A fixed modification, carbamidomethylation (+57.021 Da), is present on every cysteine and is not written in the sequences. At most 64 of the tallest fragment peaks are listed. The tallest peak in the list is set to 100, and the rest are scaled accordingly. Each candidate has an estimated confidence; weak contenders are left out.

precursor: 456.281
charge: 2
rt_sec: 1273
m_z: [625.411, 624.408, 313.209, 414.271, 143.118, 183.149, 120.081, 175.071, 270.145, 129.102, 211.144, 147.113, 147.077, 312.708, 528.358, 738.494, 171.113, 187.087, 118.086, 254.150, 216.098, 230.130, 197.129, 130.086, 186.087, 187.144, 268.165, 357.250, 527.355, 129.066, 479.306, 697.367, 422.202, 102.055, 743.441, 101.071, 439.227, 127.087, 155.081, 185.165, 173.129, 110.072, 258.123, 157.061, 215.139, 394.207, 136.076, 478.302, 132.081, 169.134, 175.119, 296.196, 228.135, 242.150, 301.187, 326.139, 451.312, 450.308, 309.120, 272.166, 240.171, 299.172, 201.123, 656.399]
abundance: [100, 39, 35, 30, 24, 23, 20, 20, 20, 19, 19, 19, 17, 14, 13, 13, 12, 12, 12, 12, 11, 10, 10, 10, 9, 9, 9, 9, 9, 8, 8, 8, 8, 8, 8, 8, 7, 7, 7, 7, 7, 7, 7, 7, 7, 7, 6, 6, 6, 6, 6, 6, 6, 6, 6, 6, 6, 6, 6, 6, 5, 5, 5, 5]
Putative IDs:
* SSLPLGPIK [secure, 99%]
Monoisotopic mass: 910.5488 Da
Matched intensity: 29%
Cleavages seen: 6 of 8
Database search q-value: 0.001
Protein match: Clustered mitochondria protein 1 (CLU1, Q03690)
Position in protein: 146-154
Organism: Saccharomyces cerevisiae
Precursor neutral mass: 910.547 Da
Specificity: one end was not made by the enzyme
Order not fixed by the main ion series: P7-I8
Fragment assignments:
y1-H2O	129.102
y1-NH3	130.086
a2	147.077
y1	147.113
b2-H2O	157.061
b2	175.071
int PLG	268.165
b3-H2O	270.145
y6^2	312.708
y3	357.250
y4	414.271
int PLGPI	478.302
y5	527.355
y6	624.408

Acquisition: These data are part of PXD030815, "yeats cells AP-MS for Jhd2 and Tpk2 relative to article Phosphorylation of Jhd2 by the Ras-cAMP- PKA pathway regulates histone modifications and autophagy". Sample from Saccharomyces cerevisiae. The study asks how glucose availability, via the Ras-cAMP-PKA pathway, regulates histone H3K4 trimethylation through phosphorylation of the demethylase Jhd2 by the PKA subunit Tpk2. Affinity purification-mass spectrometry of tagged Jhd2 and Tpk2 from yeast was used to find interacting proteins and to map Jhd2 phosphorylation sites (S321, S340). Sample conditions: material: affinity-purified protein complexes from cell lysate; medium: YPD rich medium; time: grown to OD600 1.0; extract: anti-FLAG or IgG bead affinity purification, on-bead trypsin digest. enzyme=trypsin. Instrument: Q Exactive HF; fragmentation: HCD.